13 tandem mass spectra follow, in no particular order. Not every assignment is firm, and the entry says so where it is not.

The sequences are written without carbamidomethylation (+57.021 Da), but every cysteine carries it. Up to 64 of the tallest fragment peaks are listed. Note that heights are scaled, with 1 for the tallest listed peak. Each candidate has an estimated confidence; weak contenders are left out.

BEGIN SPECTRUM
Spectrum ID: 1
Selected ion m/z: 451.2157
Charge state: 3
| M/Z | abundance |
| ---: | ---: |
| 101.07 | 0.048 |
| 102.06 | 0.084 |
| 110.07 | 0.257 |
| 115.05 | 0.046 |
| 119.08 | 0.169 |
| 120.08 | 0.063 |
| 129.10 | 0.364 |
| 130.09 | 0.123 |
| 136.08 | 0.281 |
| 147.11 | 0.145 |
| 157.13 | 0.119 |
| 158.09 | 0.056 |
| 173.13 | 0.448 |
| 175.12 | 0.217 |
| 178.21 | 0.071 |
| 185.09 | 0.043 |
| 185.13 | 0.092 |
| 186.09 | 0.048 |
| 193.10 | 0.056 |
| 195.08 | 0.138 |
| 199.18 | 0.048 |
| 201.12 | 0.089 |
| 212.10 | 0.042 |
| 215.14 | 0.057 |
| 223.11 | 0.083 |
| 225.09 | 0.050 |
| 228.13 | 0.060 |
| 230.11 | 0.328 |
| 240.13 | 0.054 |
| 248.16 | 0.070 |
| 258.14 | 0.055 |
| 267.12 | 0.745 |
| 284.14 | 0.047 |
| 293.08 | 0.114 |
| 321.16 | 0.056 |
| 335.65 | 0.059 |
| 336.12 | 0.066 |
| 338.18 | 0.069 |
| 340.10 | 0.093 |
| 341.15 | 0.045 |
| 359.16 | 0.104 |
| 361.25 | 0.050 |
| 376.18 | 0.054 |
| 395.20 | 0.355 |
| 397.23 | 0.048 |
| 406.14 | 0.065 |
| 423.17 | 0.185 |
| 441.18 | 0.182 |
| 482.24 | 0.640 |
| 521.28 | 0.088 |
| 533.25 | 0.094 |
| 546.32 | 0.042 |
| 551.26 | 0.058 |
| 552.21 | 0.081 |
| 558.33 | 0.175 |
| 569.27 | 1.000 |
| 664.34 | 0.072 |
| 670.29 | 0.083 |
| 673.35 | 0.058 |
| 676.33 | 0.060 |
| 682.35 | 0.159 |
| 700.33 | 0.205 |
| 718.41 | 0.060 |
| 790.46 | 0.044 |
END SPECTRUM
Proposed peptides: no confident match

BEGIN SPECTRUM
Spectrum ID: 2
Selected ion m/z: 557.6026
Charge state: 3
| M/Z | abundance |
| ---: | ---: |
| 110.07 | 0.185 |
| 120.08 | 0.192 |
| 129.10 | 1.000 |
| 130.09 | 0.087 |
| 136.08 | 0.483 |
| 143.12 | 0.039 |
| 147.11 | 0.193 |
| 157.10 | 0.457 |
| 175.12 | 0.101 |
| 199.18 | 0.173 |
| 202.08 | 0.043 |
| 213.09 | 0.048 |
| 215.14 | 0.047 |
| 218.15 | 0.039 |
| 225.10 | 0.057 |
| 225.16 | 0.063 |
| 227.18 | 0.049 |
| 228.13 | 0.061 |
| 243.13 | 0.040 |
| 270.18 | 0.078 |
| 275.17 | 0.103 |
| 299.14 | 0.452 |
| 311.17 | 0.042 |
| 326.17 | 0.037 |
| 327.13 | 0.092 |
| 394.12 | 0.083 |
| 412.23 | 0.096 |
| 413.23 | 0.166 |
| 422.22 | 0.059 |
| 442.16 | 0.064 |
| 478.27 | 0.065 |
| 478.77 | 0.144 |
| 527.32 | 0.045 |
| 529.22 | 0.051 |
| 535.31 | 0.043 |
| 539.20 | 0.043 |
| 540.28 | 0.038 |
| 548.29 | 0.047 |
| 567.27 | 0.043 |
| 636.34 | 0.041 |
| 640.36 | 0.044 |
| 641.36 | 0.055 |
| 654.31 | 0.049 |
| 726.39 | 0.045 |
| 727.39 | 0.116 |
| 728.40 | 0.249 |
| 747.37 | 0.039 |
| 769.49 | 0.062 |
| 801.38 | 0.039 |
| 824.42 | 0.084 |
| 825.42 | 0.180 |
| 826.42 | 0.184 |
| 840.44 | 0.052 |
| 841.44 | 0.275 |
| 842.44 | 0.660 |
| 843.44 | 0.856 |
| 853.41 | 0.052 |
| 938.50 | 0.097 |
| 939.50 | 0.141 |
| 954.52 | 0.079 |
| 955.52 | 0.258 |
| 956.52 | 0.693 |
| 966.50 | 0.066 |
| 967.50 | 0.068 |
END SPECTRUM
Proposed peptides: none found

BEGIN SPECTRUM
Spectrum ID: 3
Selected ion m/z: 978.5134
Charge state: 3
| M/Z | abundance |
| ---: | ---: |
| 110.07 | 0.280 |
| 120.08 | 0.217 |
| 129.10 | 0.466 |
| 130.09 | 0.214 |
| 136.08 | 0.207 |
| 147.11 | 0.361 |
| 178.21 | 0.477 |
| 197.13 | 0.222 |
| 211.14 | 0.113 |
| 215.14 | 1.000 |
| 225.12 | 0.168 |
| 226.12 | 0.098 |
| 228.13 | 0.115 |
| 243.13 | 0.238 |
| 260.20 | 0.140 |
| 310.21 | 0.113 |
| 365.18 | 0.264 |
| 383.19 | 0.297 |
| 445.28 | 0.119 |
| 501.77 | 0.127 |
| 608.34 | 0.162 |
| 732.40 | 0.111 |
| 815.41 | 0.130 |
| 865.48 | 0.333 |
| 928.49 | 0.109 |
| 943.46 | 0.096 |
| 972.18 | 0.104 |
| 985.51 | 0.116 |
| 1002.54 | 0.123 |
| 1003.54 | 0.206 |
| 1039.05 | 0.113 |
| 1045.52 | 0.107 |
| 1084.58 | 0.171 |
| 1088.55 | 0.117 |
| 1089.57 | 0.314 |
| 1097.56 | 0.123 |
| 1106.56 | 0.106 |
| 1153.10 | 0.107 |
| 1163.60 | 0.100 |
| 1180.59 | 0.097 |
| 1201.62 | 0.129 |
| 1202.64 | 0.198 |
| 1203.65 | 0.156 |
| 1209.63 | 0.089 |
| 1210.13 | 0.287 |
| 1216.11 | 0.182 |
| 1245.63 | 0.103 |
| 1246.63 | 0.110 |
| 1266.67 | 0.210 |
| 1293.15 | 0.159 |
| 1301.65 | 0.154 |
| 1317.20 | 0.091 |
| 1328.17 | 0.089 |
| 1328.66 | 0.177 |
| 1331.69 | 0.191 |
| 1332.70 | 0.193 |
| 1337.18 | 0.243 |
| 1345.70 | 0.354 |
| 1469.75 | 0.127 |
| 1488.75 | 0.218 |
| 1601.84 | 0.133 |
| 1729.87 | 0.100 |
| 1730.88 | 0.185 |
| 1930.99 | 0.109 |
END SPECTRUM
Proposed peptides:
1. EIGTINLDDRVFN(deam)IEISHGSIYNAIK via the M+1 peak	high
Stretches of unproven order: E1-I2, L7-D8, D9-N13, G19-S20
Fragment annotation:
147.11: y(1) +K
260.20: y(2) +I
445.28: y(4) +NA
608.34: y(5) +Y
865.48: y(8) +GSI
1002.54: y(9) +H
501.77: y(9)++
1089.57: y(10) +S
1202.64: y(11) +I
1331.69: y(12) +E
1039.05: y(18)++
1153.10: y(20)++ +LD
1210.13: y(21)++ +N
1266.67: y(22)++ +I
1317.20: y(23)++ +T
1345.70: y(24)++ +G
243.13: b(2) +EI
1488.75: b(13)
1601.84: b(14) +I
1730.88: b(15) +E
1930.99: b(17) +IS
1106.56: b(20)++ +HGS
1301.65: b(23)++ +IYN
1337.18: b(24)++ +A
129.10: y(1)-H2O
130.09: y(1)-NH3
985.51: y(9)-NH3
1201.62: y(21)-NH3++
225.12: b(2)-H2O
383.19: b(4)-H2O
1209.63: b(11)-NH3
1097.56: b(20)-H2O++
1293.15: b(23)-NH3++
1328.17: b(24)-H2O++
1328.66: b(24)-NH3++
215.14: a(2)
972.18: prec-H2O+++
228.13: internal-IN
110.07: immonium H
120.08: immonium F
136.08: immonium Y
1003.54: y(9) isotope
1203.65: y(11) isotope
1332.70: y(12) isotope

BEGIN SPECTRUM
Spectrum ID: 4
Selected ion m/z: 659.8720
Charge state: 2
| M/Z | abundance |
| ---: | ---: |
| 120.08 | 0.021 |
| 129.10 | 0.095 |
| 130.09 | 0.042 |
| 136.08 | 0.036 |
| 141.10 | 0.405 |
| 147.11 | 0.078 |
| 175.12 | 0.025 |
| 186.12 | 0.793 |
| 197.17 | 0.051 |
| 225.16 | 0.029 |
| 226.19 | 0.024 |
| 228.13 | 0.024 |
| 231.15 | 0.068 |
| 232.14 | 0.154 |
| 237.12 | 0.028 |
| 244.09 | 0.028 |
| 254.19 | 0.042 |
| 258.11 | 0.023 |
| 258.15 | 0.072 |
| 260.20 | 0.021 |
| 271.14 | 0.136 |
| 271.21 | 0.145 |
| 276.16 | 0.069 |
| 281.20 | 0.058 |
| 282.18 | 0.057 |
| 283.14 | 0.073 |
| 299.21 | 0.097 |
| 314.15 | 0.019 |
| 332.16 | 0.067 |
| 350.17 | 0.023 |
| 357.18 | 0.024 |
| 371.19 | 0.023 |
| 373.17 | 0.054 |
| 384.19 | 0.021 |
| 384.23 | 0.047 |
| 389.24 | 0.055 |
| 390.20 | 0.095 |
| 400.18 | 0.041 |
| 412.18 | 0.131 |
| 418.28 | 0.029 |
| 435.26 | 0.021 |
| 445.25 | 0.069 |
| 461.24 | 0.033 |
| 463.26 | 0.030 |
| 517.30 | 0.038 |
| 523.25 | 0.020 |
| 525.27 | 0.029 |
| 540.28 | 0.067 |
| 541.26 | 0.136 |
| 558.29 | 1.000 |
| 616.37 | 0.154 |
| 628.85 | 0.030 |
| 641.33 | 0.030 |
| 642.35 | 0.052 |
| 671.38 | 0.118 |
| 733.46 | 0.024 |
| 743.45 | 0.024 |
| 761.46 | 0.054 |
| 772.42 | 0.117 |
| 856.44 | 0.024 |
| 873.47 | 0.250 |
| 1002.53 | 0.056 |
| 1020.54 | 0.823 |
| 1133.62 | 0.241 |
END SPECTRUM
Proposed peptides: not identified

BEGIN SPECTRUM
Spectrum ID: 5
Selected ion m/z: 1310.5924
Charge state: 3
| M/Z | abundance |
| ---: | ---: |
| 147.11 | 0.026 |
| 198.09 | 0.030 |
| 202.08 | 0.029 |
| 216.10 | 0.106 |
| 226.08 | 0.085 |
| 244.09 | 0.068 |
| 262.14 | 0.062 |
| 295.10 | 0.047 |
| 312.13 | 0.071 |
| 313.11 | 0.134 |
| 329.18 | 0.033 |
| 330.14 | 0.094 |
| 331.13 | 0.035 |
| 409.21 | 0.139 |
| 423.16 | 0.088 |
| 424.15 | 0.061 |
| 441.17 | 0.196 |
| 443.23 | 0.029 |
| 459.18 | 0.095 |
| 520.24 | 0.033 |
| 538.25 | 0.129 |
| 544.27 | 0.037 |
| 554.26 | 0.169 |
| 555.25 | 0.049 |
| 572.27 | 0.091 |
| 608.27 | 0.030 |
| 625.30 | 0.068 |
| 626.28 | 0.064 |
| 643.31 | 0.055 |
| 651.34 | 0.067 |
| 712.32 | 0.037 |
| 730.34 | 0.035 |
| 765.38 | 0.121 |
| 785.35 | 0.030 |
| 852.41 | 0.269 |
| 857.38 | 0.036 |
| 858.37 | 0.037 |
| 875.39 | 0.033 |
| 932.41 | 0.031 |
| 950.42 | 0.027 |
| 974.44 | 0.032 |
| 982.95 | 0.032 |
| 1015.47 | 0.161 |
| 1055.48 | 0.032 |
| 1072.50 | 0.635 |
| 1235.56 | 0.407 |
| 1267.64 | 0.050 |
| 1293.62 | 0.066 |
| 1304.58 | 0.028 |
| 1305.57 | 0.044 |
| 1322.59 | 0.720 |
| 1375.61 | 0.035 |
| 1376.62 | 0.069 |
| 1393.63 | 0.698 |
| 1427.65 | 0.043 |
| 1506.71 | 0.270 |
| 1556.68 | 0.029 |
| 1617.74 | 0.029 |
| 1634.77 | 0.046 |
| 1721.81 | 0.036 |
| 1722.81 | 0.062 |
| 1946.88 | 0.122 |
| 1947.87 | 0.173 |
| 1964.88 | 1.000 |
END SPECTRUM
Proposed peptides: not identified

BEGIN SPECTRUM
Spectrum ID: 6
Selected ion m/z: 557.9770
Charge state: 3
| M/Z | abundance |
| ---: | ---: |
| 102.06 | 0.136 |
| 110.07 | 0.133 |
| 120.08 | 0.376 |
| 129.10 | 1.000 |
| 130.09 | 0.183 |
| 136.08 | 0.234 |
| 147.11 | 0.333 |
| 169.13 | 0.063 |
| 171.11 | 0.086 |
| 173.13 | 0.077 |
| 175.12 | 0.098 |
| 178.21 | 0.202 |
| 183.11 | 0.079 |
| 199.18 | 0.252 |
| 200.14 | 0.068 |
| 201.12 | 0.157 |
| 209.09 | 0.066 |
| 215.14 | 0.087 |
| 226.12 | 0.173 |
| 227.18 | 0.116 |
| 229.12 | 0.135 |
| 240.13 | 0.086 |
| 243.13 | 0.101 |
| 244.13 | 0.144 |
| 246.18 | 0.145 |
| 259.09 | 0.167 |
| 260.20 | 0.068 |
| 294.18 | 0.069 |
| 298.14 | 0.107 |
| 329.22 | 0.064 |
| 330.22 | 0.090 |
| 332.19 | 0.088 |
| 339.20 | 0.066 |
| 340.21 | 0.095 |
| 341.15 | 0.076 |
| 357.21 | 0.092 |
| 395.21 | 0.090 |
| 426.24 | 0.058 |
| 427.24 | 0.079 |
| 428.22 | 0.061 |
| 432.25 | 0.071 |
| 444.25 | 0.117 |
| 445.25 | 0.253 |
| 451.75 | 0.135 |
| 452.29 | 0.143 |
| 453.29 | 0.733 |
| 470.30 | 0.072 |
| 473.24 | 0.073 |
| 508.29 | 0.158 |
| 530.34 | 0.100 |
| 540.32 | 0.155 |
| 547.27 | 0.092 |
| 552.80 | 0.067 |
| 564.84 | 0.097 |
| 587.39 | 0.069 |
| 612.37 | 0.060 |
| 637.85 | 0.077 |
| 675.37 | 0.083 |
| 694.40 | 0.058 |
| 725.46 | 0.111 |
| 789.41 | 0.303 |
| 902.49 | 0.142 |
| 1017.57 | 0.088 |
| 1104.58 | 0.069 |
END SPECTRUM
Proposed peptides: none found

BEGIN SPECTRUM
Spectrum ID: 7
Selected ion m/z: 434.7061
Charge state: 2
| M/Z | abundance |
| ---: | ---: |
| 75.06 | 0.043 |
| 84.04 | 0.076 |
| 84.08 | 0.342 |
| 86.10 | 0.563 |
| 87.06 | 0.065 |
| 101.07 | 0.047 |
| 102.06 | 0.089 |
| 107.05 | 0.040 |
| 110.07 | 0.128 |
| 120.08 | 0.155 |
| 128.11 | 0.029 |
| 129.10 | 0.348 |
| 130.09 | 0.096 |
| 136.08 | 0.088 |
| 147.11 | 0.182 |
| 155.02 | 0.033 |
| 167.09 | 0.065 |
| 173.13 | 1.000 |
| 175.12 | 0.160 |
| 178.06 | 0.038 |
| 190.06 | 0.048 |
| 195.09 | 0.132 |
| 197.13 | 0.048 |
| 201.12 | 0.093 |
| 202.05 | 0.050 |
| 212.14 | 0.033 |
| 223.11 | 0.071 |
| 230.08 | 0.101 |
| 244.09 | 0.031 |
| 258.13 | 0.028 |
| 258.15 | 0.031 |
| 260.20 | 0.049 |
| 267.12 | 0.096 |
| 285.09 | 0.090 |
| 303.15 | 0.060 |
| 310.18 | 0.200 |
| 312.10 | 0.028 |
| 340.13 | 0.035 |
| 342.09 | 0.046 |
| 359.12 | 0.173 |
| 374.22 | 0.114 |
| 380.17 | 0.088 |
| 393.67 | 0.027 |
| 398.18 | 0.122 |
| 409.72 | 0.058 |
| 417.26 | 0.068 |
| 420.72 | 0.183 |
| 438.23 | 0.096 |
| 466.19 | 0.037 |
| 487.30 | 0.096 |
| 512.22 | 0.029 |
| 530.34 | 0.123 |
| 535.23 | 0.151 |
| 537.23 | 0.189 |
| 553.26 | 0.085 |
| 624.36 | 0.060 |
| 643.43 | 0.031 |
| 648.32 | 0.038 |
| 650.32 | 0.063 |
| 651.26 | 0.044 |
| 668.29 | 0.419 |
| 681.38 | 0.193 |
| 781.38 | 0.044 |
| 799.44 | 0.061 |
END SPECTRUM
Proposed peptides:
1. SIN(deam)QN(deam)YK	high
2. SIN(deam)Q(deam)NYK	very low
Same sequence; the site is what is uncertain.
Stretches of unproven order: Q4-N5
Fragment annotation for the first candidate:
147.11: y(1) +K
310.18: y(2) +Y
553.26: y(4) +QN(deam)
668.29: y(5) +N(deam)
781.38: y(6) +I
201.12: b(2) +SI
129.10: y(1)-H2O
130.09: y(1)-NH3
651.26: y(5)-NH3
173.13: a(2)
359.12: internal-N(deam)QN(deam)
84.04: immonium Q-NH3
84.08: immonium K-NH3
86.10: immonium L/I
101.07: immonium Q
136.08: immonium Y

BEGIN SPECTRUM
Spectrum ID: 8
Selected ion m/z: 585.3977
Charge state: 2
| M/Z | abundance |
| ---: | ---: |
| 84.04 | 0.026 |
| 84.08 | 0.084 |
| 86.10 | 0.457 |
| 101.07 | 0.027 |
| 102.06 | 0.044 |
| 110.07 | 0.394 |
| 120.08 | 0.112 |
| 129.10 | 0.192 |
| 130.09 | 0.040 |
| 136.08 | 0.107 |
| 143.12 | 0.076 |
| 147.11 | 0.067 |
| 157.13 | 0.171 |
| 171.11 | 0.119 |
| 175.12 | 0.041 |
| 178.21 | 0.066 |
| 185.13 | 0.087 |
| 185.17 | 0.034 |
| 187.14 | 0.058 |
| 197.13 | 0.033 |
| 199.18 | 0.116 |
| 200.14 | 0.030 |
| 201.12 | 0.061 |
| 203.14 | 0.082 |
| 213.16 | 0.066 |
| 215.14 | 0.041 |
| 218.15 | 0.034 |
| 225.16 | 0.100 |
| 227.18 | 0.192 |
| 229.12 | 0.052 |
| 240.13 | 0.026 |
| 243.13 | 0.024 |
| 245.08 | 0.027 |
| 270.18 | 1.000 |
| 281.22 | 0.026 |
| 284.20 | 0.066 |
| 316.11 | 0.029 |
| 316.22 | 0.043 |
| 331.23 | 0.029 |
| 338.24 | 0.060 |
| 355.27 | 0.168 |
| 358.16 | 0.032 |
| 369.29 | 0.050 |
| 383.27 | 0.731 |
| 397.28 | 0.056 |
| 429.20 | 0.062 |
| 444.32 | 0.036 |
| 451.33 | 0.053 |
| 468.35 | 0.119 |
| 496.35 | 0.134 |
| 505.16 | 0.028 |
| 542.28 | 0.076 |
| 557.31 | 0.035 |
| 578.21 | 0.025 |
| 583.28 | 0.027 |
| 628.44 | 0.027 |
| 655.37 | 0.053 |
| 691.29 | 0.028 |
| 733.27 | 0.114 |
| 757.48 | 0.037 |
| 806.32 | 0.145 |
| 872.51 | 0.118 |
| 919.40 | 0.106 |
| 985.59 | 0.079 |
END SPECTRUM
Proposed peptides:
1. (ac)-KVIIILTLSK	high
Stretches of unproven order: I5-S9
Fragment annotation:
147.11: y(1) +K
171.11: b(1) +(ac)-K
270.18: b(2) +V
383.27: b(3) +I
496.35: b(4) +I
129.10: y(1)-H2O
130.09: y(1)-NH3
143.12: a(1)
355.27: a(3)
468.35: a(4)
185.17: internal-VI-CO
187.14: internal-LT-CO
197.13: internal-LT-H2O
199.18: internal-II-CO
201.12: internal-LS
213.16: internal-VI
215.14: internal-LT
227.18: internal-II
84.08: immonium K-NH3
86.10: immonium L/I

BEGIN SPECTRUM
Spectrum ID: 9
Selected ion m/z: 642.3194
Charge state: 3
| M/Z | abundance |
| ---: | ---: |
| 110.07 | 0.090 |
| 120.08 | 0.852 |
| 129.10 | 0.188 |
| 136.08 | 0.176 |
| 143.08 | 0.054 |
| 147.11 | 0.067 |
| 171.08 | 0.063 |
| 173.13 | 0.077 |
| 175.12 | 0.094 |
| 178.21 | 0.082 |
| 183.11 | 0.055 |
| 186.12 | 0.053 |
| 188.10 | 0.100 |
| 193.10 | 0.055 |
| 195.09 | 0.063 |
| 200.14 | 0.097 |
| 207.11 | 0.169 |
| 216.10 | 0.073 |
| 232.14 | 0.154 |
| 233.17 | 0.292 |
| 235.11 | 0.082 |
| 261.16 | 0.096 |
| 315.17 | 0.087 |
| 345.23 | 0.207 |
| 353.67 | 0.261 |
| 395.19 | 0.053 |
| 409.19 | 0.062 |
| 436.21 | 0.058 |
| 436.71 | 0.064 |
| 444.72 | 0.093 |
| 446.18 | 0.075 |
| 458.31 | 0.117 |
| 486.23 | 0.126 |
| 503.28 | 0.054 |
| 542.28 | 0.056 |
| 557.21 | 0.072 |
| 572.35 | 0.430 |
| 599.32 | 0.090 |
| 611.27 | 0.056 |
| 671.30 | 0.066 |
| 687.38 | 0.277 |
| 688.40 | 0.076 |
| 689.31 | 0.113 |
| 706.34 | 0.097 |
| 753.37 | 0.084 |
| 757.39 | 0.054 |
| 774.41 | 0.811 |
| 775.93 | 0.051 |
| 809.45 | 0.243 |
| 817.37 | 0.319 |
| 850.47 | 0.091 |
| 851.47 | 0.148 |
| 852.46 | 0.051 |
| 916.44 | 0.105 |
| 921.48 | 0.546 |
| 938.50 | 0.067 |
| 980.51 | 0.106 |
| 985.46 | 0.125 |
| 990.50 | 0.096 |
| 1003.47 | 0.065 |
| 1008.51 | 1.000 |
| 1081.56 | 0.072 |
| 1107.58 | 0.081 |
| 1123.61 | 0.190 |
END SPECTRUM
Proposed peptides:
1. FLGHSM(ox)QVSFSDNLLGR via the M+1 peak	very high
Stretches of unproven order: F1-L2, G3-S5
Fragment annotation:
175.12: y(1) +R
232.14: y(2) +G
345.23: y(3) +L
458.31: y(4) +L
572.35: y(5) +N
687.38: y(6) +D
774.41: y(7) +S
921.48: y(8) +F
1008.51: y(9) +S
1107.58: y(10) +V
261.16: b(2) +FL
542.28: b(5) +GHS
689.31: b(6) +M(ox)
817.37: b(7) +Q
409.19: b(7)++
916.44: b(8) +V
1003.47: b(9) +S
757.39: y(7)-NH3
990.50: y(9)-H2O
671.30: b(6)-H2O
753.37: b(7)-CH4SO
985.46: b(9)-H2O
233.17: a(2)
195.09: internal-GH
207.11: internal-SF-CO
235.11: internal-SF
315.17: internal-QVS
110.07: immonium H
120.08: immonium F
688.40: y(6) isotope

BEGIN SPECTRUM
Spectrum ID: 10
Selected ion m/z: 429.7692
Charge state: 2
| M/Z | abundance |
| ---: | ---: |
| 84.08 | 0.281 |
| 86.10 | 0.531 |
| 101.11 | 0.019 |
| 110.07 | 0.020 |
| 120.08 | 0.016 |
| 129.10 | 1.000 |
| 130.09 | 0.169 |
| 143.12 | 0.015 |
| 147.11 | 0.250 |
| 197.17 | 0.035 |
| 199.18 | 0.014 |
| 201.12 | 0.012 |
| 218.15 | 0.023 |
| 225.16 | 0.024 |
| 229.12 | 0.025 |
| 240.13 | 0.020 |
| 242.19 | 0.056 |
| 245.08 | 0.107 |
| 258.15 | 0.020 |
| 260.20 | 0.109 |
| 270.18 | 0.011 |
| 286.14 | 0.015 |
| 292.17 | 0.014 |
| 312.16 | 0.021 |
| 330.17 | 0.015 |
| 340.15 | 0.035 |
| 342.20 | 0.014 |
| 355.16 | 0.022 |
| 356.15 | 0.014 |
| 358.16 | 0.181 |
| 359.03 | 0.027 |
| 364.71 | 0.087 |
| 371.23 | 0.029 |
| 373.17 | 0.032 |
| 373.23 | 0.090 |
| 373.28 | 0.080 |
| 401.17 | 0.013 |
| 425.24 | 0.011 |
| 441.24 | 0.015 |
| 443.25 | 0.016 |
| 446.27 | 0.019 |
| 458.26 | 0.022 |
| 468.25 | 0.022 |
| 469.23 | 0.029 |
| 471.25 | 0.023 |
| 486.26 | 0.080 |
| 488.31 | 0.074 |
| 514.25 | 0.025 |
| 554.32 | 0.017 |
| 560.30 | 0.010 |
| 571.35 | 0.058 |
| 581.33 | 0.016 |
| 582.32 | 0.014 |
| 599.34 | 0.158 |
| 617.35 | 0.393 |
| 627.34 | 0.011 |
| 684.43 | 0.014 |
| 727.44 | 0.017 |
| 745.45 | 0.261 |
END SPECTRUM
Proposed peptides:
1. IKEN(deam)LIK	very high
Stretches of unproven order: none
Fragment annotation:
147.11: y(1) +K
260.20: y(2) +I
373.28: y(3) +L
488.31: y(4) +N(deam)
617.35: y(5) +E
745.45: y(6) +K
373.23: y(6)++
242.19: b(2) +IK
371.23: b(3) +E
486.26: b(4) +N(deam)
599.34: b(5) +L
129.10: y(1)-H2O
130.09: y(1)-NH3
727.44: y(6)-H2O
364.71: y(6)-NH3++
225.16: b(2)-NH3
468.25: b(4)-H2O
469.23: b(4)-NH3
581.33: b(5)-H2O
582.32: b(5)-NH3
458.26: a(4)
571.35: a(5)
201.12: internal-N(deam)L-CO
229.12: internal-N(deam)L
240.13: internal-KE-H2O
245.08: internal-EN(deam)
258.15: internal-KE
340.15: internal-EN(deam)L-H2O
342.20: internal-N(deam)LI
355.16: internal-KEN(deam)-H2O
358.16: internal-EN(deam)L
373.17: internal-KEN(deam)
471.25: internal-EN(deam)LI
84.08: immonium K-NH3
86.10: immonium L/I
101.11: immonium K

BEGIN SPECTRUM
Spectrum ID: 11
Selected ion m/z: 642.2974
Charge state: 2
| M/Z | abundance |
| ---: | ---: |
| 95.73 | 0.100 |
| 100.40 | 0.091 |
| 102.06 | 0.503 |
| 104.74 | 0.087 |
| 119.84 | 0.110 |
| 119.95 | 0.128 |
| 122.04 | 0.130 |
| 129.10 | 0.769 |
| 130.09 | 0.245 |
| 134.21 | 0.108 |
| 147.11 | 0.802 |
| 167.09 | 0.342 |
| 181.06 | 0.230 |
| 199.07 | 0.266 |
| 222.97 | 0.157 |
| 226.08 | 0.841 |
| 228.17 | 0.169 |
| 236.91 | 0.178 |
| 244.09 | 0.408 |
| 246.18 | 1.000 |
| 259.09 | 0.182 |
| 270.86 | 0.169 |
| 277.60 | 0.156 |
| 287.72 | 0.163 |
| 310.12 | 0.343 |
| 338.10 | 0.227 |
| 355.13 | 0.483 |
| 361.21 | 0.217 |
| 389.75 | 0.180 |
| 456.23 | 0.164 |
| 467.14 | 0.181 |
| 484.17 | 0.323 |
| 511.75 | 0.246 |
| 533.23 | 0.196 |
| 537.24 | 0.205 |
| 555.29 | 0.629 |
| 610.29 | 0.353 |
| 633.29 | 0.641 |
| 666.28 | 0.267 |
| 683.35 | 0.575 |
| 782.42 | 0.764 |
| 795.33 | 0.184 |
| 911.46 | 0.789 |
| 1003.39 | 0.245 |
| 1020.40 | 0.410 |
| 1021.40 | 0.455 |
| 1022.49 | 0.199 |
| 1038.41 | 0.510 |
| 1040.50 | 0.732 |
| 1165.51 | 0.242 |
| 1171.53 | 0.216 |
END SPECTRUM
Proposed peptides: unknown

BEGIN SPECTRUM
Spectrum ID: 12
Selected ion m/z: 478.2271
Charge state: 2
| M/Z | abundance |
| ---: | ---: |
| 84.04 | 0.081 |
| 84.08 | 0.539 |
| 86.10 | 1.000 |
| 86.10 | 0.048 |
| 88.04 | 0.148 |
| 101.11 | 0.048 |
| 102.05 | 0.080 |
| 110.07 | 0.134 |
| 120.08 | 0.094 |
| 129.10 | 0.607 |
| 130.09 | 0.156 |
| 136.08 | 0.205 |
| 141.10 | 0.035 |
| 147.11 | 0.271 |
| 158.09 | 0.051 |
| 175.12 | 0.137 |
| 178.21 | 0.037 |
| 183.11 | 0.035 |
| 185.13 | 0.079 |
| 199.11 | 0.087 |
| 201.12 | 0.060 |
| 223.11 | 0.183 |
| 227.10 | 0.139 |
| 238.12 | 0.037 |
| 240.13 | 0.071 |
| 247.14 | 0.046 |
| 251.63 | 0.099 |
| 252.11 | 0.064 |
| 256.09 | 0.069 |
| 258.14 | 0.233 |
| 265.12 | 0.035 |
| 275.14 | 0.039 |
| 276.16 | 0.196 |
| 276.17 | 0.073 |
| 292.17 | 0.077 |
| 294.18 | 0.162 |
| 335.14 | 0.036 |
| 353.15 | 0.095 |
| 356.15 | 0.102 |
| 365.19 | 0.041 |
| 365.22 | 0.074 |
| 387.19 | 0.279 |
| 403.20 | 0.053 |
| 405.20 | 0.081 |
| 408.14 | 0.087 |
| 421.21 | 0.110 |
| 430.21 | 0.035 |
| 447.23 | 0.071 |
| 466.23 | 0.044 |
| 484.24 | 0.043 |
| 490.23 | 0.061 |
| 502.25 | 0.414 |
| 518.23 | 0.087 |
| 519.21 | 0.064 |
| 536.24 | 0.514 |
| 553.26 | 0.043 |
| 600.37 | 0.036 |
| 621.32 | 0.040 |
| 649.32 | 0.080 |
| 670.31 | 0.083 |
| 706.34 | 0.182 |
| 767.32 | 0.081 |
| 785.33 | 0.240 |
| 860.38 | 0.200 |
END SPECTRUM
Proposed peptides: no peptide assigned

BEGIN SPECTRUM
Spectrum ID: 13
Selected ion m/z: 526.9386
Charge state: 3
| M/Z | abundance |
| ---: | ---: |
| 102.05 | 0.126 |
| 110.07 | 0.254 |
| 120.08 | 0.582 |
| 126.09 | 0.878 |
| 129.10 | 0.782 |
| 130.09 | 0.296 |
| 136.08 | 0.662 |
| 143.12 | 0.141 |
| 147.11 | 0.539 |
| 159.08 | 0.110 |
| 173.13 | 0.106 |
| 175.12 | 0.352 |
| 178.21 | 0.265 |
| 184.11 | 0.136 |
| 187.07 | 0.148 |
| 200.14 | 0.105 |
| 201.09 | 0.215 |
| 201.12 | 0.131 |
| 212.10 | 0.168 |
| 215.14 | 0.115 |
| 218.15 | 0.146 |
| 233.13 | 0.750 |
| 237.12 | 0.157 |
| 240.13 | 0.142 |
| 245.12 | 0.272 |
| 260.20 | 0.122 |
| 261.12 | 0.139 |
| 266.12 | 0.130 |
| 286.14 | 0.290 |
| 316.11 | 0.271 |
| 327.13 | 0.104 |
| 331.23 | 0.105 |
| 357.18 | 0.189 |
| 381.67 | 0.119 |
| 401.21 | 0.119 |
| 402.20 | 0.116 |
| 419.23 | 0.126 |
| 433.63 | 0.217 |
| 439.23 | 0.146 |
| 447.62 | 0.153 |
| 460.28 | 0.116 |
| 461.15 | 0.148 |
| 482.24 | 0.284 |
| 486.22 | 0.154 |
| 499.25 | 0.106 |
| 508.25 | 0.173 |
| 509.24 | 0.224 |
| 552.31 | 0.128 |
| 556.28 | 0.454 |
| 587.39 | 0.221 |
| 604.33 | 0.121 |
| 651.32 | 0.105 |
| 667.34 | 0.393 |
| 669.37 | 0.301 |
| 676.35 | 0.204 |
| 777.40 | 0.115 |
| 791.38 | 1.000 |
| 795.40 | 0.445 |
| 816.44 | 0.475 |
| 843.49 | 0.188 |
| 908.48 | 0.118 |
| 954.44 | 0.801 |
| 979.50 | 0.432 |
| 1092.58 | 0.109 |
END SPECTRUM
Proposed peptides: no peptide assigned

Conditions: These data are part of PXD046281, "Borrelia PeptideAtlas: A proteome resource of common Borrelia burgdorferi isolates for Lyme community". Material from Borreliella burgdorferi was analysed.